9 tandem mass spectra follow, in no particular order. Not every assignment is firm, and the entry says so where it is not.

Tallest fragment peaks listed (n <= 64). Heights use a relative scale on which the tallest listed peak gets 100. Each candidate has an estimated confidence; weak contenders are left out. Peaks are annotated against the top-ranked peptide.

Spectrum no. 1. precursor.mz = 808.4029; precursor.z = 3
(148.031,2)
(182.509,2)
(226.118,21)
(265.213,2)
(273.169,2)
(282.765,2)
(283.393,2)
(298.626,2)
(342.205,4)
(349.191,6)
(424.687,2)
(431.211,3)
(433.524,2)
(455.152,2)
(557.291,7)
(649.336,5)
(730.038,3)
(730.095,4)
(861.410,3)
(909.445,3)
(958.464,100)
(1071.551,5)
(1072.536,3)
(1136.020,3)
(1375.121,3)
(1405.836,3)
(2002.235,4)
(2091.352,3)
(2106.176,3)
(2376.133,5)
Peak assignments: 649.336 (y5); 861.410 (y7 +PD); 431.211 (y7++); 958.464 (y8 +P); 1071.551 (y9 +L); 557.291 (b6); 226.118 (int. PQ)
Peptide call: AGSVELPASSPMPQLPPDTLEMR
Certainty: 0.60
Other possibilities: something else, 0.40

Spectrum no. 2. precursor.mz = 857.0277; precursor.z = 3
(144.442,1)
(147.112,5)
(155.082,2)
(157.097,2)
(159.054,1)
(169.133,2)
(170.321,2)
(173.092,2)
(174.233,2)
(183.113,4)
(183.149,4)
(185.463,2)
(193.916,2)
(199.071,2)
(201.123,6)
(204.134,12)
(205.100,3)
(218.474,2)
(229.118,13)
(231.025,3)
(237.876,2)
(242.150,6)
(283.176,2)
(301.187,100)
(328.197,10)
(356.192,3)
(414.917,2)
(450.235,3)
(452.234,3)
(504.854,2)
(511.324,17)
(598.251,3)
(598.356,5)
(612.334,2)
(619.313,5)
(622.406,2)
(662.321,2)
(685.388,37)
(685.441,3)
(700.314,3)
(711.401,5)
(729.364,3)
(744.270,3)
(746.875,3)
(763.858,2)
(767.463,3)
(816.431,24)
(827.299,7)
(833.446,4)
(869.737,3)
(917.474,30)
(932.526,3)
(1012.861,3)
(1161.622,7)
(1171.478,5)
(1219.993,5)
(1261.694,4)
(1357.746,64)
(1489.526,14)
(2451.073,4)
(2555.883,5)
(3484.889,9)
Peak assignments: 147.112 (y1 +K); 204.134 (y2 +G); 301.187 (y3 +P); 511.324 (y5 +PL); 598.356 (y6 +S); 685.388 (y7 +S); 816.431 (y8 +M); 917.474 (y9 +T); 229.118 (b2 +LD); 1489.526 (b13); 283.176 (y3-H2O); 450.235 (y9-H2O++); 1219.993 (y22-NH3++); 201.123 (a2); 155.082 (int. PG)
Peptide call: LDSSEMDHSENEDYTMSSPLPGK
Certainty: 0.90

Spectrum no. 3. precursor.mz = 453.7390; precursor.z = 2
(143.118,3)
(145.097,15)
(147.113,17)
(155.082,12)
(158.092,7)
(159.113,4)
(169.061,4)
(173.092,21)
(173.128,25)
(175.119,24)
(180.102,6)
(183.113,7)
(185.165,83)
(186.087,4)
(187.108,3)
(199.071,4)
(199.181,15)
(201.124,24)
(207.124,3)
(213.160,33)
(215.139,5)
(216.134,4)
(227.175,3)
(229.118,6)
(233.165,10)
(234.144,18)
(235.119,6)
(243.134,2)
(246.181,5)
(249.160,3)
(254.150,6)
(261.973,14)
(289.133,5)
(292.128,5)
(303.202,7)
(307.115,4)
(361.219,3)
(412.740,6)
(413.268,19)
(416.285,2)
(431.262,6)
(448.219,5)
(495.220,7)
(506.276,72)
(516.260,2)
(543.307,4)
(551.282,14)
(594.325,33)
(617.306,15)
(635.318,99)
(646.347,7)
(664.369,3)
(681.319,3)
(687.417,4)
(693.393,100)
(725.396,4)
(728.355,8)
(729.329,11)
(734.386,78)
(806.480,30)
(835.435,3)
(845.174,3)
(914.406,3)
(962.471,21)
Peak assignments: 175.119 (y1 +R); 506.276 (y4 +SIM); 635.318 (y5 +E); 734.386 (y6 +V); 835.435 (y7 +T); 173.092 (b2 +AT); 158.092 (y1-NH3); 289.133 (y2-NH3); 617.306 (y5-H2O); 155.082 (b2-H2O); 254.150 (b3-H2O); 145.097 (a2)
Peptide call: ATVESIMR
Certainty: 0.99

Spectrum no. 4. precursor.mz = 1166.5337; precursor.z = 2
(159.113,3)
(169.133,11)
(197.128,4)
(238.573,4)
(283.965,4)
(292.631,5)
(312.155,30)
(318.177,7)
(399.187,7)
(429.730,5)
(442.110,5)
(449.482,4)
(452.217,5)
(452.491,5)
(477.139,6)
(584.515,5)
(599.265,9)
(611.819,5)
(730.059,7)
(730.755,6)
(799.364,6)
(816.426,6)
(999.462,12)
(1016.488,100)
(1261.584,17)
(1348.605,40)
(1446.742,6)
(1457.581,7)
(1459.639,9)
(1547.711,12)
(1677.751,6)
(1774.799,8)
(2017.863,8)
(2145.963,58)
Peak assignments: 318.177 (y3 +NGK); 1016.488 (y9); 1261.584 (y12 +GGM); 1348.605 (y13 +S); 1547.711 (y15 +AQ); 2145.963 (y21); 999.462 (y9-NH3); 1459.639 (y14-NH3); 159.113 (a2); 169.133 (int. VP-CO); 197.128 (int. VP); 312.155 (int. PVD); 399.187 (int. PVDS); 599.265 (int. PVDSAE)
Peptide call: SVPVDSAEAQSGGMPEETLENGK
Certainty: 0.90

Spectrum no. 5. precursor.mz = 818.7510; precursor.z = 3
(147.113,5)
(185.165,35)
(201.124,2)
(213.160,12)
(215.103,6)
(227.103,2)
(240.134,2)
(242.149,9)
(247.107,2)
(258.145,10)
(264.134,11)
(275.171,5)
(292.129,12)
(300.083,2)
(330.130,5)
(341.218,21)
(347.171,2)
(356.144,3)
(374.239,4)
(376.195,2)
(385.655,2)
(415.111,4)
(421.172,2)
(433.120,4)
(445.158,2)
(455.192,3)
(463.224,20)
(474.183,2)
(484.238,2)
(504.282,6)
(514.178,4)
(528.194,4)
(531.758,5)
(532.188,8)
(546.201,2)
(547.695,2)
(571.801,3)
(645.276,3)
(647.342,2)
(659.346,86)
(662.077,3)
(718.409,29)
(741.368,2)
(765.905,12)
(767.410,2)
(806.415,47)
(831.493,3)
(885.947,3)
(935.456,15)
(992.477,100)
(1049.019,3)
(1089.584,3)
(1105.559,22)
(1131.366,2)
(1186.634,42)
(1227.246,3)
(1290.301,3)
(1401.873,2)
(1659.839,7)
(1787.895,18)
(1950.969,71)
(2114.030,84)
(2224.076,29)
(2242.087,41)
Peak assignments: 147.113 (y1 +K); 275.171 (y2 +Q); 374.239 (y3 +V); 718.409 (y7); 831.493 (y8 +L); 1089.584 (y10 +EE); 1186.634 (y11 +P); 765.905 (y14++ +SEK); 1659.839 (y15 +E); 1787.895 (y16 +Q); 1950.969 (y17 +Y); 2114.030 (y18 +Y); 2242.087 (y19 +Q); 213.160 (b2 +VL); 341.218 (b3 +Q); 504.282 (b4 +Y); 258.145 (y2-NH3); 885.947 (y16-NH3++); 2224.076 (y19-H2O); 185.165 (a2); 201.124 (int. VT); 227.103 (int. PE); 242.149 (int. LQ); 264.134 (int. QY-CO); 292.129 (int. QY); 356.144 (int. PEE); 421.172 (int. YQE); 455.192 (int. QYY); 474.183 (int. QESE); 484.238 (int. EKPE)
Peptide call: VLQYYQESEKPEELGSVTVQK
Certainty: 0.99

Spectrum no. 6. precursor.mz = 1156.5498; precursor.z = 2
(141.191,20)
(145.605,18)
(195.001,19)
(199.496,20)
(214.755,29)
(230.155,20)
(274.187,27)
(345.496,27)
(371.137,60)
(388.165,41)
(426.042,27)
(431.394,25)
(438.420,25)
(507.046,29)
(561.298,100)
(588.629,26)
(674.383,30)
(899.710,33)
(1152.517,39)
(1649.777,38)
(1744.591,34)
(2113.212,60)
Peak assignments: 274.187 (y2 +VR); 561.298 (y5 +TGE); 674.383 (y6 +L); 388.165 (b3 +QMQ); 371.137 (b3-NH3)
Peptide call: QMQYLDSMNGEDLLLTGEVR
Certainty: 0.60
Other possibilities: something else, 0.40

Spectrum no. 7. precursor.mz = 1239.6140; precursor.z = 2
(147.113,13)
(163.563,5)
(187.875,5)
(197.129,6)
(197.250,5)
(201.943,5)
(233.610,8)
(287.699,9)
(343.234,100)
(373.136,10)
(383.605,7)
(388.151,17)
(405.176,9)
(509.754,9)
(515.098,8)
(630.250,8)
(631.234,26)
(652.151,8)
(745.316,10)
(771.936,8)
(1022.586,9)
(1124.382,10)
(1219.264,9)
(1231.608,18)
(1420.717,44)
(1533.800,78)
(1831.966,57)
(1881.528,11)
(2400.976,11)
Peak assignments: 147.113 (y1 +K); 343.234 (y3 +PV); 1420.717 (y13); 1533.800 (y14 +I); 405.176 (b3 +QFE); 745.316 (b6 +ENP); 388.151 (b3-NH3); 630.250 (b5-H2O); 631.234 (b5-NH3); 197.129 (int. VP); 373.136 (int. EEN)
Peptide call: QFEENPSIISDLTGTSMWVPVK
Certainty: 0.90

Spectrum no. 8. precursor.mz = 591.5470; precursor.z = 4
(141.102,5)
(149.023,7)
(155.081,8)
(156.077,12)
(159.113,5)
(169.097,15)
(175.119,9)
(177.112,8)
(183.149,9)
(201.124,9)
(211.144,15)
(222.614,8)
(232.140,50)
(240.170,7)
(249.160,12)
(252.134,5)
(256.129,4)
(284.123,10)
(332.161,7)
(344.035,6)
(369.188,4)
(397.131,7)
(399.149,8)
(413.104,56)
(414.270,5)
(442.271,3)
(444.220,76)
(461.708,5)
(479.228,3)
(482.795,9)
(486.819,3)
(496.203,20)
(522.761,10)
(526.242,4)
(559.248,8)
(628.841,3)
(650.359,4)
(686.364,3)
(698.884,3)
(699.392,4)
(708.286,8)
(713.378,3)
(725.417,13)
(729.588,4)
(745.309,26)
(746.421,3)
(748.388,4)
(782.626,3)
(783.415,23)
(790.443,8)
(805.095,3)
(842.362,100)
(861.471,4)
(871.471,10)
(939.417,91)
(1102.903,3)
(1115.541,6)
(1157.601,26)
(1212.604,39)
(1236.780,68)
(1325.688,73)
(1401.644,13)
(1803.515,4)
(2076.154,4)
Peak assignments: 175.119 (y1 +R); 232.140 (y2 +G); 444.220 (y4 +PD); 222.614 (y4++); 559.248 (y5 +D); 745.309 (y7 +GE); 842.362 (y8 +P); 939.417 (y9 +P); 211.144 (b2 +IP); 1157.601 (b10); 1325.688 (b12 +PA); 183.149 (a2); 141.102 (int. PA-CO); 155.081 (int. PG); 169.097 (int. PA); 201.124 (int. TV); 252.134 (int. PPG); 284.123 (int. DPA); 332.161 (int. PAY); 399.149 (int. PGED); 479.228 (int. PAYF); 496.203 (int. PPGED)
Peptide call: IPAYFITVHDPAVPPGEDPDGR
Certainty: 0.90

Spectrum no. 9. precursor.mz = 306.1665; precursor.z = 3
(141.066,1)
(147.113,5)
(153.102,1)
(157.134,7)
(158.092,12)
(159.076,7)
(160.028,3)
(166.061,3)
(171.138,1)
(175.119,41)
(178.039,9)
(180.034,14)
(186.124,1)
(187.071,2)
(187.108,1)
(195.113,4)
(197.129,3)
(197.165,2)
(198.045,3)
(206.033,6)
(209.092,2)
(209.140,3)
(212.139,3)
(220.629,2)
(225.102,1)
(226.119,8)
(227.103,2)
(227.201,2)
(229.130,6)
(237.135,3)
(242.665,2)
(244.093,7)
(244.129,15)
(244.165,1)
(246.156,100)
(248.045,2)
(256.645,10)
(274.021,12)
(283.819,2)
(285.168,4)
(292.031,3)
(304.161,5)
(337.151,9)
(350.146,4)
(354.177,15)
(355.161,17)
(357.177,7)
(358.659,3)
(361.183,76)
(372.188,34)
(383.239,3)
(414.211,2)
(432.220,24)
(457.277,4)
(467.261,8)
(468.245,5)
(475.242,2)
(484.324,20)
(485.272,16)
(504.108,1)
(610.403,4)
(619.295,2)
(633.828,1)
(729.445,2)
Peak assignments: 175.119 (y1 +R); 246.156 (y2 +A); 361.183 (y3 +D); 432.220 (y4 +A); 244.129 (b2 +KD); 372.188 (b3 +Q); 485.272 (b4 +L); 158.092 (y1-NH3); 229.130 (y2-NH3); 414.211 (y4-H2O); 226.119 (b2-H2O); 227.103 (b2-NH3); 354.177 (b3-H2O); 355.161 (b3-NH3); 467.261 (b4-H2O); 468.245 (b4-NH3); 457.277 (a4); 159.076 (int. AD-CO); 187.071 (int. AD); 244.093 (int. DQ); 357.177 (int. DQL)
Peptide call: KDQLADAR
Certainty: 0.99

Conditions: The material is from Mus musculus. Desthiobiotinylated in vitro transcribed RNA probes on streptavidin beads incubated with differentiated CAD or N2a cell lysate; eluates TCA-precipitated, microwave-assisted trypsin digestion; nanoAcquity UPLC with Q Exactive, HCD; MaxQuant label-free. Cleaved with trypsin. Instrument: Q Exactive HF. Peaks come from MaxQuant's processed lists, in which most multiply charged fragments are given as 1+.